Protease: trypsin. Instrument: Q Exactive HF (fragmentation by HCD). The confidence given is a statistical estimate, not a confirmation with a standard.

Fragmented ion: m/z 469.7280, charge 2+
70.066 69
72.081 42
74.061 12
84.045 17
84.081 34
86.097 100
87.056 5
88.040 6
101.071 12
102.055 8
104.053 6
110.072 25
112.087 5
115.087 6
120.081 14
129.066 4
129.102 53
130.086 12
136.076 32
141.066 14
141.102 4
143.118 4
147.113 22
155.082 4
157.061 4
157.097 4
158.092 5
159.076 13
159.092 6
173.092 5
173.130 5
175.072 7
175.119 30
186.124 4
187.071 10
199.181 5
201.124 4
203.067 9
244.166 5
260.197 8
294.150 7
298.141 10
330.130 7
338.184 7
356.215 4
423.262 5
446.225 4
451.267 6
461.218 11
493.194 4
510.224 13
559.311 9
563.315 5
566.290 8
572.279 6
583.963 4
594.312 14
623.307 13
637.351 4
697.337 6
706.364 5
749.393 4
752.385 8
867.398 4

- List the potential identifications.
  ADDDVYIK
ID confidence: confident, 99%
Not ruled out: n/a

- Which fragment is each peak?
  immonium V = 72.08, immonium K-NH3 = 84.08, immonium L/I = 86.10, immonium D = 88.04, y1-H2O = 129.10, y1-NH3 = 130.09, immonium Y = 136.08, y1 = 147.11, a2 = 159.08, b2 = 187.07, y2 = 260.20, int(DDV) = 330.13, y3 = 423.26, precursor-NH3^2 = 461.22, int(DDVY) = 493.19, y5 = 637.35, y6 = 752.39, y7 = 867.40

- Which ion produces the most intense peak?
  mz=86.097; ion=immonium L/I; description=the immonium ion of leucine or isoleucine

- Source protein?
  Chondroitin sulfate synthase 1 (CHSY1, Q86X52), residues 170 to 177 (not unique: other genes encoding it, 1).

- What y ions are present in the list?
  y1, y2, y3, y5, y6 and y7.

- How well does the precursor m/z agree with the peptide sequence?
  The mass error is +2.3 ppm, as the calculated m/z is 469.7269.